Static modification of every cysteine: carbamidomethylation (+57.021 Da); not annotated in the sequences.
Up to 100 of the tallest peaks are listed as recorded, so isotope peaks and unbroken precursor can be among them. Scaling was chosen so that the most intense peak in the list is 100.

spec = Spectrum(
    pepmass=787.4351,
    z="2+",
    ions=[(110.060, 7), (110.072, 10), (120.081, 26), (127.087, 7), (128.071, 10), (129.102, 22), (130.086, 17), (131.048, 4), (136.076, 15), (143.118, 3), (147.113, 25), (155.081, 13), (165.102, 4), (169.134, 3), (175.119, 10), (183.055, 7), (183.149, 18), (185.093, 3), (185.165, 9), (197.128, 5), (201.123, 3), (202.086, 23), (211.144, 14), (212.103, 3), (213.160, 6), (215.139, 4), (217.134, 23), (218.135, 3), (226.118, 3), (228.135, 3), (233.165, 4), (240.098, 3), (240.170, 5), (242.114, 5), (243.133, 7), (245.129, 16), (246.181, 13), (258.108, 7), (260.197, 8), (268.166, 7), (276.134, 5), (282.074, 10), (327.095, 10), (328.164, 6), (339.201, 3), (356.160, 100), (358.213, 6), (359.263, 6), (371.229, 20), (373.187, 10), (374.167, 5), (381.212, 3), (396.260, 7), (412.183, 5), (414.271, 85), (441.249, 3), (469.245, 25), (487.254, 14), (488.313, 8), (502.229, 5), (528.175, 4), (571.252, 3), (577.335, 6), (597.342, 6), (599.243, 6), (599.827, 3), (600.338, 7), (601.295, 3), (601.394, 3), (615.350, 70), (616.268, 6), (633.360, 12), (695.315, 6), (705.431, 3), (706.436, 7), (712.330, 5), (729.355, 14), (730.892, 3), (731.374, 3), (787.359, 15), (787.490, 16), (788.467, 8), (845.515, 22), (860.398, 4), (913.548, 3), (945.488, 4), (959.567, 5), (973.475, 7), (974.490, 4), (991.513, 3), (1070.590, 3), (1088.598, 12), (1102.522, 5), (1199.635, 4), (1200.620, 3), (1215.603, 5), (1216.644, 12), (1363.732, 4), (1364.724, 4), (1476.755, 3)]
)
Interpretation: IPFQENPFIEIVK (confidence 0.99)
PTMs: none
Precursor mass error: +0.3 ppm
Intensity explained: 32%
Bond coverage: 11 of 12
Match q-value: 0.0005
Protein match: tRNA (guanosine(18)-2'-O)-methyltransferase TARBP1 (SFRICE_016201, A0A2H1W2V7)
Protein's organism: Spodoptera frugiperda
Precursor neutral mass: 1572.856 Da
Fragment ions: 147.113 (y1) | 246.181 (y2) | 359.263 (y3) | 488.313 (y4) | 601.394 (y5) | 845.515 (y7) | 959.567 (y8) | 1088.598 (y9) | 1216.644 (y10) | 1363.732 (y11) | 730.892 (y12++) | 211.144 (b2) | 358.213 (b3) | 729.355 (b6) | 973.475 (b8) | 1215.603 (b10) | 129.102 (y1-H2O) | 130.086 (y1-NH3) | 1070.590 (y9-H2O) | 1199.635 (y10-NH3) | 599.827 (y10-H2O++) | 469.245 (b4-NH3) | 712.330 (b6-NH3) | 183.149 (a2) | 945.488 (a8) | 373.187 (internal PFQ) | 487.254 (internal PFIE) | 502.229 (internal PFQE) | 600.338 (internal PFIEI) | 616.268 (internal PFQEN) | 120.081 (imm. F) | 1364.724 (y11 isotope)

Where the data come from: Organisms in this study: Spodoptera frugiperda and Trichoplusia ni. Recorded for this sample: strain: Sf21; material: cells; extract: tryptic peptides, high pH reversed-phase prefractionated; method: MaxQuant Andromeda peak list, HCD FTMS. The proteins had been digested by trypsin. Processing: isotope clusters collapsed and converted to charge 1; other peaks left as measured.